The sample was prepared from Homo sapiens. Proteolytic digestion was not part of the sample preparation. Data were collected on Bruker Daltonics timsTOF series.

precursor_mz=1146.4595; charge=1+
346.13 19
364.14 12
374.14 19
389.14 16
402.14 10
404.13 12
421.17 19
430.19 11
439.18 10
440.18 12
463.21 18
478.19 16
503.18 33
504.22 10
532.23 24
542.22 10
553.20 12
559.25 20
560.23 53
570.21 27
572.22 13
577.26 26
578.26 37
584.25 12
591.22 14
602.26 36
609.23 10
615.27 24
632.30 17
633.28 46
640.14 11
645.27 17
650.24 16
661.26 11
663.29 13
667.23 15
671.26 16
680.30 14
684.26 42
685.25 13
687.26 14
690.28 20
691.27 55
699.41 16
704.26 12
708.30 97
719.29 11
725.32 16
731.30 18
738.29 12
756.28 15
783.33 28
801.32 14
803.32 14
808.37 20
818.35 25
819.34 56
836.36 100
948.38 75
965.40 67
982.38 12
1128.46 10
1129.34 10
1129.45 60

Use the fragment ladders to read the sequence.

The neutral mass is 1145.452 Da for the 1+ precursor at m/z 1146.4595.

Starting from water plus a proton (19.018), the y series reads from the C-terminus:
y 439.18: +420.16 = an unassigned stretch
y 570.21: +131.03 = M
y 684.26: +114.05 = N
y 783.33: +99.07 = V
From the last y ion to the intact peptide (MH+): 363.13 = an unassigned stretch

b ladder as read from the N-terminus, with a proton (1.007) as the base:
b 364.14: +363.13 = an unassigned stretch
b 463.21: +99.07 = V
b 577.26: +114.05 = N
b 708.30: +131.04 = M
b 836.36: +128.06 = Q
b 965.40: +129.04 = E
What remains between the final b ion and the whole peptide (MH+, less water)? 163.05 = Y

Together the steps give [gap 363.13]VNMQEY, with each open stretch written as its mass.

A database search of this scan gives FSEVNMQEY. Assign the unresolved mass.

The gap of 363.13 is FSE, calculated 363.143.
Calculated mass 1145.470 Da; observed 1145.452 Da.

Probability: 99%
Assignments:
364.14 b3
374.14 NMQ internal
389.14 MQE internal
421.17 y3-H2O
430.19 SEVN internal
439.18 y3
463.21 b4
503.18 NMQE internal
553.20 y4-NH3
559.25 b5-H2O
560.23 b5-NH3
570.21 y4
577.26 b5
667.23 y5-NH3
680.30 a6
684.26 y5
685.25 y5 13C
690.28 b6-H2O
691.27 b6-NH3
708.30 b6
783.33 y6
808.37 a7
818.35 b7-H2O
819.34 b7-NH3
836.36 b7
948.38 b8-NH3
965.40 b8
982.38 y8-NH3
1128.46 parent-H2O
1129.45 parent-NH3